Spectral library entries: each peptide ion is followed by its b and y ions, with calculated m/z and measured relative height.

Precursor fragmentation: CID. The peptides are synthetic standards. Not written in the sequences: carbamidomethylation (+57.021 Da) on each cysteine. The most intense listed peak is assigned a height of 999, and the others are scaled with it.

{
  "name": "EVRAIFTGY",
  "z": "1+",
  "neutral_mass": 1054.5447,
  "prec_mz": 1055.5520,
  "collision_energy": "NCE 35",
  "Mz": [340.150, 385.219, 456.257, 487.219, 569.341, 600.303, 671.340, 716.409, 817.457, 827.441, 874.478, 926.509],
  "y": [8, 42, 27, 17, 40, 46, 21, 40, 24, 45, 399, 999],
  "assignment": ["y3", "b3", "b4", "y4", "b5", "y5", "y6", "b6", "b7", "y7", "b8", "y8"]
}

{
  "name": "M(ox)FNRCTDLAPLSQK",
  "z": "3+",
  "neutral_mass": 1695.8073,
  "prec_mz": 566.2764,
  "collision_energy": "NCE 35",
  "Mz": [181.605, 238.147, 275.171, 283.131, 286.674, 295.111, 322.192, 362.203, 363.147, 378.734, 409.154, 413.670, 436.248, 471.184, 475.287, 486.772, 527.726, 572.340, 611.771, 643.377, 644.838, 668.313, 701.859, 711.829, 725.286, 756.461, 775.393, 775.858, 826.333, 871.488, 941.360, 972.536, 1054.444, 1125.482, 1132.567, 1222.534],
  "y": [4, 2, 26, 14, 404, 25, 91, 160, 40, 47, 23, 75, 16, 576, 91, 27, 864, 999, 31, 500, 163, 33, 73, 26, 38, 216, 42, 42, 31, 97, 150, 12, 41, 134, 2, 1],
  "assignment": ["y3++", "y4++", "y2", "b4++", "y5++", "b2", "y6++", "y3", "b5++", "y7++", "b3", "b6++", "y8++", "b7++", "y4", "y9++", "b8++", "y5", "b10++", "y6", "y11++", "b11++", "y12++", "b12++", "b5", "y7", "y13++", "b13++", "b6", "y8", "b7", "y9", "b8", "b9", "y10", "b10"]
}

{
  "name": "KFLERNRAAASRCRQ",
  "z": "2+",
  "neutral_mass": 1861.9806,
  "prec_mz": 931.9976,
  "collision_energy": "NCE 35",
  "Mz": [276.171, 303.178, 389.255, 460.230, 463.208, 508.293, 538.281, 579.331, 595.302, 619.309, 673.353, 674.398, 706.341, 737.874, 777.378, 780.912, 788.441, 794.416, 848.416, 858.963, 867.950, 919.453, 944.542, 1015.580, 1075.554, 1086.617, 1157.654, 1189.597, 1244.686, 1345.698, 1400.787, 1474.740, 1560.818, 1587.824, 1716.919, 1734.893],
  "y": [22, 5, 40, 6, 7, 11, 20, 42, 38, 30, 27, 30, 32, 40, 154, 41, 54, 416, 60, 999, 333, 33, 15, 34, 42, 37, 10, 14, 26, 15, 2, 18, 7, 226, 75, 16],
  "assignment": ["b2", "y2", "b3", "y8++", "y3", "b8++", "y9++", "b10++", "y10++", "y4", "y11++", "b5", "y5", "y12++", "y6", "b13++", "b6", "y13++", "y7", "b14++", "y14++", "y8", "b7", "b8", "y9", "b9", "b10", "y10", "b11", "y11", "b12", "y12", "b13", "y13", "b14", "y14"]
}

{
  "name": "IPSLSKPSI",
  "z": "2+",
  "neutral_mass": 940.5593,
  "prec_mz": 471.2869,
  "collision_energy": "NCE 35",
  "Mz": [211.144, 219.134, 222.644, 266.160, 298.176, 316.187, 322.703, 366.219, 405.740, 411.260, 414.745, 444.282, 498.292, 531.314, 626.387, 644.398, 723.440, 731.430, 810.472, 828.483],
  "y": [70, 2, 1, 1, 18, 23, 1, 9, 43, 18, 999, 14, 7, 87, 17, 34, 2, 184, 5, 54],
  "assignment": ["b2", "y2", "y4++", "y5++", "b3", "y3", "y6++", "y7++", "b8++", "b4", "y8++", "y4", "b5", "y5", "b6", "y6", "b7", "y7", "b8", "y8"]
}

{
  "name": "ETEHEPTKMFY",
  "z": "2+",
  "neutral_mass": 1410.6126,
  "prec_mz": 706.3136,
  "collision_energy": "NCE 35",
  "Mz": [231.098, 329.150, 345.170, 360.140, 362.151, 458.218, 460.190, 476.722, 497.199, 526.747, 542.242, 588.285, 591.268, 615.777, 626.242, 641.792, 723.294, 786.385, 824.342, 915.428, 952.437, 1052.487, 1083.478, 1181.530, 1230.546, 1282.577],
  "y": [20, 283, 2, 10, 11, 56, 82, 36, 80, 125, 249, 100, 57, 999, 425, 87, 15, 624, 85, 113, 182, 71, 96, 11, 39, 1],
  "assignment": ["b2", "y2", "y5++", "b3", "b6++", "y7++", "y3", "b8++", "b4", "y8++", "b9++", "y4", "y9++", "b10++", "b5", "y10++", "b6", "y6", "b7", "y7", "b8", "y8", "b9", "y9", "b10", "y10"]
}

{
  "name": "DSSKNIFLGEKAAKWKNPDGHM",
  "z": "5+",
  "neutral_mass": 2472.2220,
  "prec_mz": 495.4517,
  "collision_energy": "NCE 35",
  "Mz": [144.062, 150.058, 203.066, 230.086, 266.622, 278.613, 287.117, 290.098, 328.817, 335.634, 344.139, 371.515, 395.194, 396.698, 407.215, 418.193, 430.894, 453.240, 461.571, 492.721, 497.272, 504.586, 532.236, 546.272, 556.218, 559.298, 592.287, 601.997, 610.310, 610.320, 627.806, 640.011, 645.320, 648.005, 670.261, 672.362, 681.357, 686.019, 691.854, 710.704, 728.718, 729.711, 745.404, 756.375, 775.398, 784.886, 792.389, 798.356, 838.444, 841.428, 905.473, 914.962, 959.513, 962.494, 984.436, 1028.525, 1091.537, 1092.573, 1094.063, 1112.531],
  "y": [1, 59, 71, 20, 8, 94, 20, 10, 28, 16, 107, 22, 15, 214, 33, 110, 84, 114, 215, 1, 3, 56, 307, 17, 171, 25, 34, 87, 15, 15, 181, 46, 999, 46, 238, 23, 27, 110, 47, 54, 9, 14, 27, 17, 82, 58, 391, 16, 5, 15, 10, 7, 1, 5, 4, 1, 5, 3, 1, 1],
  "assignment": ["y2++", "y1", "b2", "y4++", "b5++", "y5++", "y2", "b3", "y8+++", "y6++", "y3", "y9+++", "y10+++", "b7++", "b11+++", "b4", "b12+++", "b8++", "y12+++", "y8++", "b14+++", "y13+++", "b5", "b10++", "y5", "b15+++", "y10++", "b16+++", "y16+++", "b11++", "y11++", "b17+++", "b6", "y17+++", "y6", "b18+++", "b13++", "y18+++", "y12++", "b19+++", "y19+++", "b20+++", "b14++", "y13++", "b21+++", "y14++", "b7", "y7", "b15++", "y15++", "b8", "y16++", "b17++", "b9", "y8", "y18++", "b10", "y19++", "b20++", "y9"]
}

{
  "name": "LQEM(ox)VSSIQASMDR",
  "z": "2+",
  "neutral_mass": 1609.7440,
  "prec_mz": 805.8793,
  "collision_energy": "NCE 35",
  "Mz": [242.150, 290.146, 371.193, 421.186, 454.219, 508.218, 518.228, 547.269, 579.255, 617.296, 620.787, 685.308, 704.328, 707.314, 749.337, 791.360, 820.398, 904.444, 907.430, 994.462, 1032.503, 1093.531, 1103.540, 1190.572, 1240.566, 1321.613, 1369.609, 1436.640, 1497.667],
  "y": [32, 45, 50, 127, 19, 400, 69, 28, 389, 247, 10, 135, 138, 736, 82, 134, 249, 277, 421, 999, 195, 227, 177, 37, 176, 73, 394, 44, 2],
  "assignment": ["b2", "y2", "b3", "y3", "y8++", "y4", "b4", "y10++", "y5", "b5", "y11++", "y12++", "b6", "y6", "y13++", "b7", "y7", "b8", "y8", "y9", "b9", "y10", "b10", "b11", "y11", "b12", "y12", "b13", "y13"]
}

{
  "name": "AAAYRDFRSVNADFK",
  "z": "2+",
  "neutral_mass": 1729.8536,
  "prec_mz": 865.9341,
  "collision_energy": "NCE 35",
  "Mz": [294.181, 377.182, 398.193, 409.208, 476.243, 480.245, 519.759, 533.283, 569.294, 594.288, 626.315, 648.310, 661.834, 677.847, 693.357, 719.347, 759.378, 780.389, 792.881, 795.378, 830.416, 936.490, 951.480, 1038.512, 1083.558, 1137.580, 1198.585, 1251.623, 1322.660, 1354.686, 1437.687],
  "y": [8, 1, 2, 2, 9, 2, 2, 18, 2, 9, 19, 242, 16, 2, 13, 999, 6, 24, 79, 11, 10, 4, 12, 1, 162, 3, 25, 2, 1, 1, 1],
  "assignment": ["y2", "b4", "b7++", "y3", "b8++", "y4", "b9++", "b5", "b10++", "y5", "b11++", "b6", "b12++", "y11++", "y6", "b13++", "y12++", "y7", "b14++", "b7", "y14++", "y8", "b8", "b9", "y9", "b10", "y10", "b11", "b12", "y11", "b13"]
}

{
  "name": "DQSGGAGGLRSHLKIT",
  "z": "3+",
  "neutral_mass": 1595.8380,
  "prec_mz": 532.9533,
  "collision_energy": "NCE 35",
  "Mz": [181.126, 233.150, 244.093, 306.197, 331.125, 349.713, 361.245, 388.146, 427.764, 445.168, 450.220, 474.329, 484.306, 493.736, 512.817, 541.327, 562.266, 573.226, 576.846, 605.357, 611.388, 618.808, 630.248, 633.867, 677.383, 682.855, 698.420, 739.397, 741.413, 743.332, 854.521, 899.433, 967.605, 986.465, 1024.626, 1081.648, 1236.608],
  "y": [5, 9, 157, 1, 31, 1, 6, 5, 10, 3, 18, 11, 8, 21, 17, 25, 8, 2, 16, 57, 2, 38, 1, 332, 999, 30, 4, 30, 1, 2, 1, 1, 1, 1, 1, 1, 1],
  "assignment": ["y3++", "y2", "b2", "y5++", "b3", "y6++", "y3", "b4", "y7++", "b5", "b10++", "y4", "y8++", "b11++", "y9++", "y10++", "b12++", "b7", "y11++", "y12++", "y5", "b13++", "b8", "y13++", "y14++", "b14++", "y6", "b15++", "y15++", "b9", "y7", "b10", "y8", "b11", "y9", "y10", "b13"]
}

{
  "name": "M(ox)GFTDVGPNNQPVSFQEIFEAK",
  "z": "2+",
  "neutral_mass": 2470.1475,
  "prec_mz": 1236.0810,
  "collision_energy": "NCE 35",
  "Mz": [347.193, 352.133, 453.180, 494.261, 568.207, 607.345, 647.838, 667.276, 711.867, 724.297, 736.388, 821.350, 864.446, 935.393, 1009.995, 1011.515, 1049.436, 1098.547, 1162.563, 1177.494, 1197.615, 1274.547, 1294.668, 1373.615, 1422.726, 1460.647, 1536.769, 1607.716, 1650.812, 1735.774, 1747.865, 1804.886, 1864.817, 1903.955, 1977.901],
  "y": [7, 5, 15, 179, 72, 84, 10, 171, 2, 56, 97, 9, 131, 40, 13, 144, 55, 571, 73, 301, 51, 13, 999, 132, 127, 30, 68, 23, 13, 35, 186, 410, 19, 67, 35],
  "assignment": ["y3", "b3", "b4", "y4", "b5", "y5", "y11++", "b6", "y12++", "b7", "y6", "b8", "y7", "b9", "y18++", "y8", "b10", "y9", "y21++", "b11", "y10", "b12", "y11", "b13", "y12", "b14", "y13", "b15", "y14", "b16", "y15", "y16", "b17", "y17", "b18"]
}